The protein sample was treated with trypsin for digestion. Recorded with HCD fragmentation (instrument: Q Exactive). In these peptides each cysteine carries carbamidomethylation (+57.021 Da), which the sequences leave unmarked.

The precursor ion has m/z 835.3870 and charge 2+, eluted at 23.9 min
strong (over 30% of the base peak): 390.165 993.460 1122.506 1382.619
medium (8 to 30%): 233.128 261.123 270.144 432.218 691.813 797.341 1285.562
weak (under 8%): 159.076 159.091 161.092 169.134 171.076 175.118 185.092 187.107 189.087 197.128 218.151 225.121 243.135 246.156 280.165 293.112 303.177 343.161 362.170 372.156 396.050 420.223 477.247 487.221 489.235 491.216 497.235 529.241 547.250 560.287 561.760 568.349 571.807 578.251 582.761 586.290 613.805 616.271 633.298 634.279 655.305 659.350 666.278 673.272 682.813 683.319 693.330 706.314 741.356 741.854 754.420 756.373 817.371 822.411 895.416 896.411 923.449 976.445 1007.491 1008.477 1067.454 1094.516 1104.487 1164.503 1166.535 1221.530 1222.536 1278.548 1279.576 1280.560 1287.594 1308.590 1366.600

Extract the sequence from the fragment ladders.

Precursor m/z 835.3870, charge 2+, neutral mass 1668.759 Da.

y series from the C-terminal end, starting value H2O + H+ (19.018):
y1 175.118: +156.100 = R
y2 246.156: +71.038 = A
y3 303.177: +57.021 = G
y4 432.218: +129.041 = E
y5 547.250: +115.032 = D
y6 634.279: +87.029 = S
y7 797.341: +163.062 = Y
y8 896.411: +99.070 = V
y9 993.460: +97.049 = P
y10 1122.506: +129.046 = E
y11 1285.562: +163.056 = Y
y12 1382.619: +97.057 = P
From the end of the y ladder to the whole peptide (MH+): 287.15 = maybe M + R; order not shown

Combined: [gap 287.15]PYEPVYSDEGAR. These steps give only the mass of each gap.

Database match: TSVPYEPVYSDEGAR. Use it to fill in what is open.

- TSV: calculated 287.148, observed 287.15
Its calculated mass is 1668.763 Da, and the precursor gives 1668.759.

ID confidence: confident
Ions assigned:
- a2, 161.092
- internal VP-CO, 169.134
- b2-H2O, 171.076
- y1, 175.118
- internal SV, 187.107
- b2, 189.087
- internal VP, 197.128
- internal PY-CO, 233.128
- y2, 246.156
- internal PY, 261.123
- b3-H2O, 270.144
- internal YE, 293.112
- y3, 303.177
- y7-H2O++, 390.165
- y4, 432.218
- internal PYEP, 487.221
- internal VPYE, 489.235
- y9++, 497.235
- y5-H2O, 529.241
- y5, 547.250
- y10++, 561.760
- internal PYEPV, 586.290
- y6-H2O, 616.271
- y6, 634.279
- y12-H2O++, 682.813
- y12++, 691.813
- y13++, 741.356
- y13++ 13C, 741.854
- y7, 797.341
- y8, 896.411
- y9-NH3, 976.445
- y9, 993.460
- y10-H2O, 1104.487
- y10, 1122.506
- y11, 1285.562
- y12, 1382.619